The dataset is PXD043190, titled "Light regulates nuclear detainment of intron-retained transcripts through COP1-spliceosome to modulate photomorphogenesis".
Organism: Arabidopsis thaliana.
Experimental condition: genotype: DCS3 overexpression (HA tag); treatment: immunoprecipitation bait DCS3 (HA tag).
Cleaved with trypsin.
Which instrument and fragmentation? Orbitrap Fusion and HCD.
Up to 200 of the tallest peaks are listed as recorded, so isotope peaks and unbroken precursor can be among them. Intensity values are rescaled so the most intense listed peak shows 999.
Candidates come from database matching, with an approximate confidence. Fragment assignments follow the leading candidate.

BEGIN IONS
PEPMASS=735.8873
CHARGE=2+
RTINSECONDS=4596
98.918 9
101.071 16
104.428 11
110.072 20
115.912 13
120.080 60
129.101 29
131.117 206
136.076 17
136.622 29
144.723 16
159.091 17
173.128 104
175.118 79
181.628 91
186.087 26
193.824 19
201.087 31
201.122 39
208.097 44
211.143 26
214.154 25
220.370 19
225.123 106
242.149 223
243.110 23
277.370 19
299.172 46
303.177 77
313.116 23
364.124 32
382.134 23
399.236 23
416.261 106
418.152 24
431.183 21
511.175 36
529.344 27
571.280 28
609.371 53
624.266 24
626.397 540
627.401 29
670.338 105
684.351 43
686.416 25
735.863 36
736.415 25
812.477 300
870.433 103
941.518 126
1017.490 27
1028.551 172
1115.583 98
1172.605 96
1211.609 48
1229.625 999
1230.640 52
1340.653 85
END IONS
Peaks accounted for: immonium Q = 101.071; immonium W = 159.091; y1 = 175.118; internal-QG = 186.087; internal-PI = 211.143; a2 = 214.154; b2-NH3 = 225.123; b2 = 242.149; internal-QGG = 243.110; b3 = 299.172; y2 = 303.177; y3-NH3 = 399.236; y3 = 416.261; y4 = 529.344; y5-NH3 = 609.371; y5 = 626.397; y5 M+1 = 627.401; y12-H2O²⁺ = 670.338; y6 = 812.477; y7 = 941.518; y8 = 1028.551; y9 = 1115.583; y10 = 1172.605; y11-H2O = 1211.609; y11 = 1229.625; y12-NH3 = 1340.653
Best match: LQGGSSEWPILQR
How sure: 99%
Modifications: none
Precursor error: -1.8 ppm
Bond coverage: 11 of 12
Stretches of unproven order: L1-Q2